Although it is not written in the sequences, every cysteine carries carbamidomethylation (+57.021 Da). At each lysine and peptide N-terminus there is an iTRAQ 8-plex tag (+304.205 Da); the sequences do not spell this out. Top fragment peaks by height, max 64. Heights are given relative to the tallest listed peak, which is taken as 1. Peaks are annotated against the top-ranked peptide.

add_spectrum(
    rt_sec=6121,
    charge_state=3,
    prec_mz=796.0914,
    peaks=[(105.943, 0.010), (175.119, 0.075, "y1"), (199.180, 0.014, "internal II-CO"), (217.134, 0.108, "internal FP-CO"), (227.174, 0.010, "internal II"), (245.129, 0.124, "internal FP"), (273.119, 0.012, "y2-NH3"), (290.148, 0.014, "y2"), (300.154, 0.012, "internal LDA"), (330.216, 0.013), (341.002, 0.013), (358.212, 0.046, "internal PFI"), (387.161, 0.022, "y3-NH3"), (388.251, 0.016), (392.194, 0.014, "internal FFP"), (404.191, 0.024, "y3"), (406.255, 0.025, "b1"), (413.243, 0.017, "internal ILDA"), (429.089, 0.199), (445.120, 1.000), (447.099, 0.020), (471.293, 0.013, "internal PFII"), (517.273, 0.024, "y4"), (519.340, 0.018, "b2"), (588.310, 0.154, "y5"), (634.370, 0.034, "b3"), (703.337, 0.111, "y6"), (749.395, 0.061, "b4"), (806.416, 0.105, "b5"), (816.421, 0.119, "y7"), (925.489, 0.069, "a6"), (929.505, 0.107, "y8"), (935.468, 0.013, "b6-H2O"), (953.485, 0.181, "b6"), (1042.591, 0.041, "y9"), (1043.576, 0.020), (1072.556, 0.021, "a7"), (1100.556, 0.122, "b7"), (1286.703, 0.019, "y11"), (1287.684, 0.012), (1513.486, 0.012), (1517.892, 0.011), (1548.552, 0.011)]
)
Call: TLDDGFFPFIILDAINDR
Posterior probability: 0.99
PTMs: only the fixed ones
Elemental formula: C104[13C]7H168N25[15N]O32
Monoisotopic mass: 2385.2523 Da
Error: +0.0 ppm
Intensity explained: 56%
Backbone bonds with an ion: 16 of 17
Measured neutral mass: 2385.252 Da
Stretches of unproven order: P8-F9

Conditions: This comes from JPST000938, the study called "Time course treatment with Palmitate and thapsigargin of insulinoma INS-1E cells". Organism: Rattus rattus. Sample conditions: material: INS-1E insulinoma cells; strain: INS-1E. The protease here was trypsin. Peptides were fragmented with HCD and the spectra were recorded on LTQ Orbitrap Velos.